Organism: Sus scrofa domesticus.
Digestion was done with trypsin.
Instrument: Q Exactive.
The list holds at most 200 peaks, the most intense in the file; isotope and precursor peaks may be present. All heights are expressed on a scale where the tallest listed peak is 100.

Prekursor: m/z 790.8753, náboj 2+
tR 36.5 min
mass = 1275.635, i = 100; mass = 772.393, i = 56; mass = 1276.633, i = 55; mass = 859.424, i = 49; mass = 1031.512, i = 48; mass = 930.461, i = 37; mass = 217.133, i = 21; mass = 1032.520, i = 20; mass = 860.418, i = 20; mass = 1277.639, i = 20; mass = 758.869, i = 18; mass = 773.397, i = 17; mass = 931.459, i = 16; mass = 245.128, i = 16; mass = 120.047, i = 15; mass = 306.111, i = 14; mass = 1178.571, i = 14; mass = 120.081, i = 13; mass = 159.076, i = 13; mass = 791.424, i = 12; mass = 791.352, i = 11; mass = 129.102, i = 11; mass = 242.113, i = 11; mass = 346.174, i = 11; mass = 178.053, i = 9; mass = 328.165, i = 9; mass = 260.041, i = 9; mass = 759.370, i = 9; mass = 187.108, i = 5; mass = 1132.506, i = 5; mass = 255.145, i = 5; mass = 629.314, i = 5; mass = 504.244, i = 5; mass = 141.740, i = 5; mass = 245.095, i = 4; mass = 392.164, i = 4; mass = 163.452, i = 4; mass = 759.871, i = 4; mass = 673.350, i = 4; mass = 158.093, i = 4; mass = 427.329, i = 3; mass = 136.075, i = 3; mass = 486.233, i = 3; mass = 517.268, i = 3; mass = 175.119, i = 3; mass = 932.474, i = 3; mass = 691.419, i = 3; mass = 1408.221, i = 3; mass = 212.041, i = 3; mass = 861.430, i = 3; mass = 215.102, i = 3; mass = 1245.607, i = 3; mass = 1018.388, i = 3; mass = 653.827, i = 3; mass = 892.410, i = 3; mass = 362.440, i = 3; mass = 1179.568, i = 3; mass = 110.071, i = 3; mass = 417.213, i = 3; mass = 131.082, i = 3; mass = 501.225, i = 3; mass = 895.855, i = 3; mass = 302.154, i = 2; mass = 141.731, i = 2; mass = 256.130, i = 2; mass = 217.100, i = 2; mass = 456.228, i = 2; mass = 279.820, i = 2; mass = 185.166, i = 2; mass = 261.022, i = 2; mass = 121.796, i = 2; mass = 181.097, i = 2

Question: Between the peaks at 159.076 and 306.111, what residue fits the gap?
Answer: A gap of 147.035 fits methionine (M) with oxidation, residue mass 147.035.

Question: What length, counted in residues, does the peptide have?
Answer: A total of 16 residues.

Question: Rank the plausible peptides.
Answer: SAM(+15.99)PFTASPASSASPR
Confidence: almost certain, 99%

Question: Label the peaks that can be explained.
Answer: imm(F) at 120.08 | a_2 at 131.08 | y_1-NH3 at 158.09 | b_2 at 159.08 | y_1 at 175.12 | int(M(+15.99)P-CO) at 217.10 | int(PF-CO) at 217.13 | b_3-CH4SO at 242.11 | int(M(+15.99)P) at 245.10 | int(PF) at 245.13 | y_2-NH3 at 255.15 | int(ASP) at 256.13 | b_3 at 306.11 | int(PFT-H2O) at 328.17 | int(PFT) at 346.17 | int(M(+15.99)PF) at 392.16 | int(PFTA) at 417.21 | b_5-CH4SO at 486.23 | int(PASSAS) at 501.23 | int(PFTAS) at 504.24 | y_5 at 517.27 | y_13-H2O^2 at 629.31 | precursor-CH4SO^2 at 758.87 | precursor-CH4SO^2+i at 759.37 | precursor-CH4SO^2+2i at 759.87 | y_8 at 772.39 | y_8+i at 773.40 | y_9 at 859.42 | y_10 at 930.46 | y_10+i at 931.46 | y_11 at 1031.51 | y_11+i at 1032.52 | y_12 at 1178.57 | y_12+i at 1179.57 | y_13 at 1275.64 | y_13+i at 1276.63 | y_13+2i at 1277.64

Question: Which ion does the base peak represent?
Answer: That peak, m/z 1275.635, is y_13: the last 13 residues (PFTASPASSASPR), charge 1+.

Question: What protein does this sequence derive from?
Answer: PDZ and LIM domain 1 (PDLIM1, A0A8D1IC98), residues 294 to 309; the same sequence is also encoded elsewhere (other genes: 3).